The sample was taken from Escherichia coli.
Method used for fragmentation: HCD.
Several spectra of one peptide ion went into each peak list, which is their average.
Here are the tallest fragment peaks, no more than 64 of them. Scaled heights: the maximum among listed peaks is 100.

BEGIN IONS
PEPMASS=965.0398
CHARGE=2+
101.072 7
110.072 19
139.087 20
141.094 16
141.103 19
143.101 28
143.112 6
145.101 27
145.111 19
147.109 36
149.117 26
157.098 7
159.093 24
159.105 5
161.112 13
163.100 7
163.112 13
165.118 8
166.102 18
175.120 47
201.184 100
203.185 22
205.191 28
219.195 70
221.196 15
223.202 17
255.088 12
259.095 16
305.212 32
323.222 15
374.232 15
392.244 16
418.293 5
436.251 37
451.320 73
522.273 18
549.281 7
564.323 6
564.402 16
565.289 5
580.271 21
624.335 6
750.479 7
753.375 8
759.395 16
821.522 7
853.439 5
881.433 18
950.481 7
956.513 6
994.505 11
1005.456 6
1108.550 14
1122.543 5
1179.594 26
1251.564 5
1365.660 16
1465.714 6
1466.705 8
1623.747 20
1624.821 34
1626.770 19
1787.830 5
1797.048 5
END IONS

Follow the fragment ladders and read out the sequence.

With a charge of 2+, the precursor at m/z 965.0398 amounts to 1928.065 Da as a neutral molecule.

Take water plus a proton (19.018) as the start and read the y series from the C-terminus:
y1 451.320: +432.302 = K(+304.21)
y2 564.402: +113.082 = L/I
y3 750.479: +186.077 = W
y4 821.522: +71.043 = A
The whole peptide (MH+) lies 1107.55 above the last y ion, matching residues left unassigned

Reading from the N-terminal end, the b series starts at a proton (1.007):
b1 436.251: +435.244 = M with the terminal +304.21
b3 624.335: +188.084 = a gap that could be S + T
b4 753.375: +129.040 = E
b5 881.433: +128.058 = Q
b6 994.505: +113.072 = L/I
b7 1108.550: +114.045 = N
b8 1179.594: +71.044 = A
b9 1365.660: +186.066 = W
From the final b ion to the whole peptide (MH+ minus water): 545.40 = a gap that could be K(+304.21) + L/I

Putting the steps together: [+304.2054]-M(188.084 Da)EQLNAWLK[+304.2054]. This is not a full sequence. L is written for L/I.

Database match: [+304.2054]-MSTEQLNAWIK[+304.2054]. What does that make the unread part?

ST weighs 188.080, for the gap of 188.084.
The whole peptide comes to 1928.065 Da, against 1928.065 measured.

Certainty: 99%
Fragment ions:
| m/z | ion |
|---|---|
| 451.320 | y1 |
| 436.251 | b1 |
| 305.212 | whole tag |
| 1179.594 | b8 |
| 159.093 | Imm-W |
| 881.433 | b5 |
| 1365.660 | b9 |
| 564.402 | y2 |
| 1108.550 | b7 |
| 994.505 | b6 |
| 753.375 | b4 |
| 101.072 | Imm-Q |
| 750.479 | y3 |
| 821.522 | y4 |
| 624.335 | b3 |
| 956.513 | prec-NH3²⁺ |
| 853.439 | a5 |